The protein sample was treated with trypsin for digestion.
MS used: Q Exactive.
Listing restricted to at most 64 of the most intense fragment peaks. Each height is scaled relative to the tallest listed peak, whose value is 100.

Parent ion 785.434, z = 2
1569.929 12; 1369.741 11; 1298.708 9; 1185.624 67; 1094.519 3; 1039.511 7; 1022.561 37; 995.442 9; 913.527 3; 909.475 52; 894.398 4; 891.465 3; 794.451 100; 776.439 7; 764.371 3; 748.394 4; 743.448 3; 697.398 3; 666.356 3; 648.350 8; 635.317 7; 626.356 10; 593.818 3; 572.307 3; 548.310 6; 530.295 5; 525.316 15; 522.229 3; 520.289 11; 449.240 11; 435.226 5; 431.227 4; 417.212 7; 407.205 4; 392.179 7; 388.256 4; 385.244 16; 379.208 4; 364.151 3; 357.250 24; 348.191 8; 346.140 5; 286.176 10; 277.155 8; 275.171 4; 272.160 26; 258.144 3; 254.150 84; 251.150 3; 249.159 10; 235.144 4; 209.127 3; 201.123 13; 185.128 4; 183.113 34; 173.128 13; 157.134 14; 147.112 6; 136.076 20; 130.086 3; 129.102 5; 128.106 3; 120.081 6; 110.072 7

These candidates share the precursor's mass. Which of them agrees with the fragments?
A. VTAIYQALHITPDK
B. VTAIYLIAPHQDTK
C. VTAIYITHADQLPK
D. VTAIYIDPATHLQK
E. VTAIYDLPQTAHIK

The answer is VTAIYIDPATHLQK, option D. Matches among the b and y ions: 9 for A, 10 for B, 11 for C, 17 for D and 11 for E.

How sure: confident
Matched peaks: immonium H 110.072 | y_1-H2O 129.102 | y_1-NH3 130.086 | immonium Y 136.076 | y_1 147.112 | internal-AI-CO 157.134 | a_2 173.128 | b_2-H2O 183.113 | internal-AI 185.128 | b_2 201.123 | internal-IY-CO 249.159 | internal-HL 251.150 | b_3-H2O 254.150 | y_2-NH3 258.144 | b_3 272.160 | y_2 275.171 | internal-IY 277.155 | internal-TAI 286.176 | internal-AIY 348.191 | a_4 357.250 | internal-HLQ 379.208 | b_4 385.244 | y_3 388.256 | internal-YID 392.179 | internal-PATH 407.205 | internal-TAIY 449.240 | internal-PATHL 520.289 | y_4 525.316 | b_5-H2O 530.295 | b_5 548.310 | y_5 626.356 | b_12++ 648.350 | y_6 697.398 | y_7 794.451 | y_8-H2O 891.465 | y_8 909.475 | y_9 1022.561 | y_10 1185.624 | y_11 1298.708 | y_12 1369.741